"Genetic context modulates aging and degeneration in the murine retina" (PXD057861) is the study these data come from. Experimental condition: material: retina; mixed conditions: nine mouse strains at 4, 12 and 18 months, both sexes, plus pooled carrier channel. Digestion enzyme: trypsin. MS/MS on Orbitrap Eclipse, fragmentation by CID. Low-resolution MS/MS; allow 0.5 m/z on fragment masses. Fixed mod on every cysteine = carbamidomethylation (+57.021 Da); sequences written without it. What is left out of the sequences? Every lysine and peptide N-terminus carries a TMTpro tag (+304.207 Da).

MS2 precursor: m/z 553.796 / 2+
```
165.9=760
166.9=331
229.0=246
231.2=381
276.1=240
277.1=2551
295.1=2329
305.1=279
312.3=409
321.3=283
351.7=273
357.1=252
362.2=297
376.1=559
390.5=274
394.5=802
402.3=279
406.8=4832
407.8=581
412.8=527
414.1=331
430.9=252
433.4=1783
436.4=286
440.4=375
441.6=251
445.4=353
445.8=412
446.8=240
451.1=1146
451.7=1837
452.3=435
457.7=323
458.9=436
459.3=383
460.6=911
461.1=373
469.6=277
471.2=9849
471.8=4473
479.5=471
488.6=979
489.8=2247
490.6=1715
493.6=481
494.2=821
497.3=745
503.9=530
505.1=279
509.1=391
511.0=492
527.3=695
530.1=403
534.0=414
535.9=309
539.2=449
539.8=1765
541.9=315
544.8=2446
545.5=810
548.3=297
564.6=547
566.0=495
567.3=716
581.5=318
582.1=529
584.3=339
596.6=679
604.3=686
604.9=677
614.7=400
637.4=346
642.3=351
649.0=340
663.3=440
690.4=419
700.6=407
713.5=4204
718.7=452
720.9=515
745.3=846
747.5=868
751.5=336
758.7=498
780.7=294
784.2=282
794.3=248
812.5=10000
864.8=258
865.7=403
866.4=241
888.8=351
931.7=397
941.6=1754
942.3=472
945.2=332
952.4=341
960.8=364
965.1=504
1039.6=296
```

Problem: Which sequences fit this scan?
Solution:
- GFGFVEF [0.99]

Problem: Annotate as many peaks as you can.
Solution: 295.1: y2 | 394.5: y3 | 745.3: y6 | 362.2: b1 | 713.5: b4 | 812.5: b5 | 941.6: b6 | 277.1: y2-H2O | 548.3: b3-H2O | 544.8: prec-H2O^2+

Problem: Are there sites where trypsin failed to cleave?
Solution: It has none.

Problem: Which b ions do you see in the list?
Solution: b1, b4, b5 and b6.

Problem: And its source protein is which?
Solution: Serine/arginine-rich splicing factor 5 (Srsf5, O35326), residues 38 to 44.

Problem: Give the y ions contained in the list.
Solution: y2, y3 and y6.